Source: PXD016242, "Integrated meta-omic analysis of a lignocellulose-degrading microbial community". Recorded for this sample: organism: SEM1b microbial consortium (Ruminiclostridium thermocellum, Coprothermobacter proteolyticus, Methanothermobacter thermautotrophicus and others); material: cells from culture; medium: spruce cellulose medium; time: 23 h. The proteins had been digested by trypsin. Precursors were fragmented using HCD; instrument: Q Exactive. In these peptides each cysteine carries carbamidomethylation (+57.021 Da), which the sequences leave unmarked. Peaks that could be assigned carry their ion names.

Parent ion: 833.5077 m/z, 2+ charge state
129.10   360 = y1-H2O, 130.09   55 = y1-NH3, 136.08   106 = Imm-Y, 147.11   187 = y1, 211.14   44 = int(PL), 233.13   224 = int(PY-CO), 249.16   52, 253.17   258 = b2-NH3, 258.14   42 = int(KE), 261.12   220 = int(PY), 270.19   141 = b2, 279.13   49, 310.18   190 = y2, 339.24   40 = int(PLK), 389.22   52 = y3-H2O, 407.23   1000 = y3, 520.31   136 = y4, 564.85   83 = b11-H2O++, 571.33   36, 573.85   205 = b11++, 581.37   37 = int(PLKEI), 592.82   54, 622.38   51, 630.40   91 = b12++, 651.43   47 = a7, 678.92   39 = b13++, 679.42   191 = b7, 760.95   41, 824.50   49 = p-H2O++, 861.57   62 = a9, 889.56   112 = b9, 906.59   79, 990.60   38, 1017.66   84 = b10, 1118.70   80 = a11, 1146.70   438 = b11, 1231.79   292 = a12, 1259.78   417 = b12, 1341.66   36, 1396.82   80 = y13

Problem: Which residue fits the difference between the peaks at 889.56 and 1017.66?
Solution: The observed gap, 128.10, agrees with the residue mass of lysine (K), 128.09.

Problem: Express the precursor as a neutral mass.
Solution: Neutral mass: 1665.001 Da; formula: (m/z − 1.00728) × 2.

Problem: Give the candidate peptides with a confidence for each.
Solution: LRPALGAPLKEIPYK
How sure: firm

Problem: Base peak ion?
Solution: m/z 407.23 is identified as y3, representing the last 3 residues (PYK), charge 1+.

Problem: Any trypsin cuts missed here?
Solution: Missed cleavages: 1; C-terminal to K10.

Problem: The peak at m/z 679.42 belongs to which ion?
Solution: The ion observed at m/z 679.42 is b7. It represents the first 7 residues (LRPALGA), charge 1+.

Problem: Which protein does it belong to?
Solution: Biotin and thiamin synthesis associated (Cthe_0654, A3DD60, Acetivibrio thermocellus), residues 268 to 282.